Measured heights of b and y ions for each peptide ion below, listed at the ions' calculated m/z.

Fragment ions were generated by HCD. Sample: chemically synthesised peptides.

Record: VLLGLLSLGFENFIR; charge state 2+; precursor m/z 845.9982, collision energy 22
(175.119,0.06) "y1",(213.160,0.16) "b2",(288.203,0.05) "y2",(326.244,0.07) "b3",(383.265,0.20) "b4",
(435.271,0.02) "y3",(496.349,0.34) "b5",(549.314,0.09) "y4",(609.433,0.26) "b6",(678.357,0.09) "y5",
(683.380,0.02) "y12 2+",(696.465,0.15) "b7",(739.922,0.26) "y13 2+",(796.464,0.03) "y14 2+",(809.549,0.12) "b8",
(825.425,0.22) "y6",(866.571,0.07) "b9",(882.447,1.00) "y7",(995.531,0.32) "y8",(1082.563,0.83) "y9",
(1142.682,0.03) "b11",(1195.647,0.48) "y10",(1308.731,0.05) "y11",(1365.753,0.20) "y12",(1478.837,0.08) "y13"

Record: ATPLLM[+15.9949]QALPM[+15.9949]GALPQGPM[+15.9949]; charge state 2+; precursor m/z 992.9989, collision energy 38
(166.053,0.21) "y1",(173.092,0.02) "b2",(263.106,0.92) "y2",(270.145,0.03) "b3",(320.127,1.00) "y3",
(383.229,0.08) "b4",(448.186,0.09) "y4",(496.313,0.05) "b5",(545.239,0.96) "y5",(643.348,0.03) "b6",
(658.323,0.08) "y6",(771.407,0.06) "b7",(842.444,0.07) "b8",(955.528,0.04) "b9",(1030.470,0.03) "y10"

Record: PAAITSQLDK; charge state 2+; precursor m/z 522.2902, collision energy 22
(147.113,0.18) "y1",(169.097,0.79) "b2",(240.134,0.55) "b3",(262.140,0.10) "y2",(353.218,0.42) "b4",
(454.266,0.08) "b5",(541.298,0.06) "b6",(590.314,0.16) "y5",(691.362,0.84) "y6",(804.446,0.38) "y7",
(875.483,1.00) "y8",(897.468,0.09) "b9",(946.520,0.40) "y9"

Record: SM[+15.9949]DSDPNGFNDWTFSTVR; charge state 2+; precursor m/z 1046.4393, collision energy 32
(175.119,0.20) "y1",(235.075,0.45) "b2",(274.187,0.07) "y2",(350.102,0.26) "b3",(375.235,0.12) "y3",
(437.134,0.10) "b4",(462.267,0.32) "y4",(552.161,0.23) "b5",(609.336,0.27) "y5",(710.383,0.40) "y6",
(763.256,0.02) "b7",(770.863,0.21) "y13 2+",(896.462,0.68) "y7",(1011.489,0.25) "y8",(1125.532,0.47) "y9",
(1272.601,0.19) "y10",(1329.622,0.54) "y11",(1443.665,0.16) "y12",(1540.718,1.00) "y13",(1655.745,0.06) "y14",
(1742.777,0.02) "y15",(1857.804,0.02) "y16"

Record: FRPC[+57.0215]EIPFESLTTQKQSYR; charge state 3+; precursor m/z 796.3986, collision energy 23
(175.119,0.23) "y1",(304.177,0.28) "b2",(341.188,0.09) "y5 2+",(402.197,0.08) "b6 2+",(425.214,0.25) "y3",
(450.723,0.14) "b7 2+",(455.741,0.12) "y7 2+",(506.265,0.46) "y8 2+",(553.273,0.46) "y4",(562.807,0.18) "y9 2+",
(588.779,0.23) "b9 2+",(606.323,0.56) "y10 2+",(632.295,0.42) "b10 2+",(670.844,0.08) "y11 2+",(681.368,0.41) "y5",
(688.837,0.08) "b11 2+",(690.303,0.26) "b5",(739.361,0.27) "b12 2+",(792.904,0.51) "y13 2+",(803.387,1.00) "b6",
(809.426,0.40) "y6",(849.446,0.16) "y14 2+",(853.914,0.10) "b14 2+",(910.474,0.56) "y7",(917.961,0.10) "b15 2+",
(981.991,0.12) "b16 2+",(1011.522,0.73) "y8",(1025.507,0.09) "b17 2+",(1042.510,0.65) "y17 2+",(1047.508,0.17) "b8",
(1124.606,0.13) "y9",(1176.551,0.25) "b9",(1211.638,0.24) "y10",(1263.583,0.12) "b10",(1376.667,0.09) "b11",
(1477.714,0.11) "b12",(1584.802,0.09) "y13"

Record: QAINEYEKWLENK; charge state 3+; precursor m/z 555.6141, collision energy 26
(147.113,0.05) "y1",(200.103,0.06) "b2",(252.145,0.01) "y4 2+",(261.156,0.21) "y2",(313.187,0.02) "b3",
(345.184,0.02) "y5 2+",(390.198,0.10) "y3",(409.232,0.10) "y6 2+",(473.753,0.04) "y7 2+",(503.282,0.14) "y4",
(555.285,0.40) "y8 2+",(556.273,0.11) "b5",(619.806,0.23) "y9 2+",(676.828,1.00) "y10 2+",(689.362,0.20) "y5",
(702.843,0.01) "b11 2+",(733.370,0.40) "y11 2+",(759.865,0.03) "b12 2+",(768.888,0.12) "y12 2+",(817.457,0.07) "y6",
(946.499,0.04) "y7",(1109.563,0.03) "y8"

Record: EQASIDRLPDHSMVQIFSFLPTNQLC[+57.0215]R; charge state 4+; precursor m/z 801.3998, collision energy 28
(175.119,0.03) "y1",(258.108,0.01) "b2",(335.150,0.04) "y2",(444.721,0.46) "y7 2+",(448.234,0.04) "y3",
(501.263,0.07) "y8 2+",(569.942,0.04) "b15 3+",(576.292,0.02) "y4",(607.637,0.02) "b16 3+",(656.660,0.01) "b17 3+",
(675.326,0.01) "b12 2+",(685.670,0.04) "b18 3+",(690.335,0.07) "y5",(740.846,0.02) "b13 2+",(764.042,0.02) "y19 3+",
(790.380,0.06) "b14 2+",(791.383,0.09) "y6",(800.390,0.01) "b7",(801.736,0.23) "y20 3+",(854.410,0.25) "b15 2+",
(888.436,1.00) "y7",(910.952,0.23) "b16 2+",(913.474,0.02) "b8",(984.486,0.07) "b17 2+",(1001.520,0.05) "y8",
(1028.002,0.10) "b18 2+",(1097.033,0.01) "y18 2+",(1101.536,0.07) "b19 2+",(1148.588,0.01) "y9",(1158.078,0.05) "b20 2+",
(1235.620,0.03) "y10"

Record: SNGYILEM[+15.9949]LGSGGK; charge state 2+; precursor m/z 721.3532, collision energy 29
(147.113,0.15) "y1",(202.082,0.25) "b2",(204.134,0.02) "y2",(259.104,0.44) "b3",(261.156,0.12) "y3",
(348.188,0.13) "y4",(405.209,0.23) "y5",(422.167,0.23) "b4",(454.231,0.03) "y9 2+",(510.773,0.03) "y10 2+",
(518.293,0.13) "y6",(535.251,0.11) "b5",(648.335,0.02) "b6",(665.329,0.21) "y7",(794.371,0.52) "y8",
(907.455,1.00) "y9",(1020.539,0.55) "y10",(1183.603,0.09) "y11",(1240.624,0.15) "y12"

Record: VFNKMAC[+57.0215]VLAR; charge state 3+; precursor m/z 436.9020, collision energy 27
(175.119,0.15) "y1",(180.124,0.02) "y3 2+",(229.658,0.01) "y4 2+",(246.156,0.18) "y2",(247.144,0.15) "b2",
(309.673,0.03) "y5 2+",(346.183,0.01) "b6 2+",(359.240,0.45) "y3",(361.187,0.08) "b3",(410.712,0.01) "y7 2+",
(426.199,0.02) "b7 2+",(458.309,0.31) "y4",(474.760,0.45) "y8 2+",(489.282,0.03) "b4",(531.781,0.86) "y9 2+",
(532.275,0.44) "b9 2+",(605.315,1.00) "y10 2+",(618.339,0.33) "y5",(620.323,0.04) "b5",(689.376,0.77) "y6",
(691.360,0.08) "b6",(820.417,0.94) "y7",(851.390,0.07) "b7",(948.512,0.11) "y8",(950.459,0.03) "b8",
(1062.555,0.01) "y9"

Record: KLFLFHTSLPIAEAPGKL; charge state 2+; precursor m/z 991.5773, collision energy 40
(132.102,0.02) "y1",(242.186,0.11) "b2",(260.197,0.57) "y2",(317.218,0.40) "y3",(389.255,0.13) "b3",
(414.271,1.00) "y4",(485.308,0.26) "y5",(502.339,0.11) "b4",(544.319,0.06) "b9 2+",(592.845,0.07) "b10 2+",
(614.351,0.04) "y6",(649.407,0.12) "b5",(685.388,0.04) "y7",(786.466,0.17) "b6",(887.514,0.07) "b7",
(895.525,0.08) "y9",(974.546,0.10) "b8",(1087.630,0.19) "b9",(1095.641,0.02) "y11",(1297.767,0.02) "b11",
(1368.804,0.02) "b12"